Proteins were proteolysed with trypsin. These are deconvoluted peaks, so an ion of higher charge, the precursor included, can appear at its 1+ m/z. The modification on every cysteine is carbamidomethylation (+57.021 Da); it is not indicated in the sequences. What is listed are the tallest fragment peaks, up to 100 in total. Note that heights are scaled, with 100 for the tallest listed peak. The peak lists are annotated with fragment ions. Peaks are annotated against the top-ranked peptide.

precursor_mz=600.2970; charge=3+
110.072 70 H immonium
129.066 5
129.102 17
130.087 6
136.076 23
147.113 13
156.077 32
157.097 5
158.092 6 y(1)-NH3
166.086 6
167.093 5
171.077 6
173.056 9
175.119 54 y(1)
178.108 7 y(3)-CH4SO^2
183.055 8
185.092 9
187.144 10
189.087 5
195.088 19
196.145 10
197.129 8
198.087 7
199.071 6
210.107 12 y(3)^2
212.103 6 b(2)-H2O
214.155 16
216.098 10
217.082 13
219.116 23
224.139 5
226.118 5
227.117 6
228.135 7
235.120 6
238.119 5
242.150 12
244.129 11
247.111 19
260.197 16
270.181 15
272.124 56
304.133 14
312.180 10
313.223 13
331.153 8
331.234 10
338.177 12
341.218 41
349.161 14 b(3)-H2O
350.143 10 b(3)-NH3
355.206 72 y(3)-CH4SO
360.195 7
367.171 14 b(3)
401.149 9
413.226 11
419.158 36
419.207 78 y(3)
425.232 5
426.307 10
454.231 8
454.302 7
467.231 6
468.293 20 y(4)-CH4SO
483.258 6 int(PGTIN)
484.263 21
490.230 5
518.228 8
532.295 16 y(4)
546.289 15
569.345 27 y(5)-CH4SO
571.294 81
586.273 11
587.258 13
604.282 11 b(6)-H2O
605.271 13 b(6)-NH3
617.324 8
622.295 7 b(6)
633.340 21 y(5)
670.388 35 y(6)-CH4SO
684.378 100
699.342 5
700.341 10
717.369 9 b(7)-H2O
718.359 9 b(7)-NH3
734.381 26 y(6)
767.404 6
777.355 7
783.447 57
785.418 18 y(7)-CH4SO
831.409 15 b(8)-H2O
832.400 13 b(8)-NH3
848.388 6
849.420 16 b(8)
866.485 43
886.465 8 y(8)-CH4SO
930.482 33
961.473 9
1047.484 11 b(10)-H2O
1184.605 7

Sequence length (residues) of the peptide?
Length: 16 residues.

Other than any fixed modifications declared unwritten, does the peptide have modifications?
Yes, it is modified: oxidation on M15.

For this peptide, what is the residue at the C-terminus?
R (arginine).

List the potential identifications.
QTHPGTINTDTTIPM(ox)R (0.99)

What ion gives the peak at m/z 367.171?
The signal at m/z 367.171 is annotated b(3): the first 3 residues (QTH), charge 1+.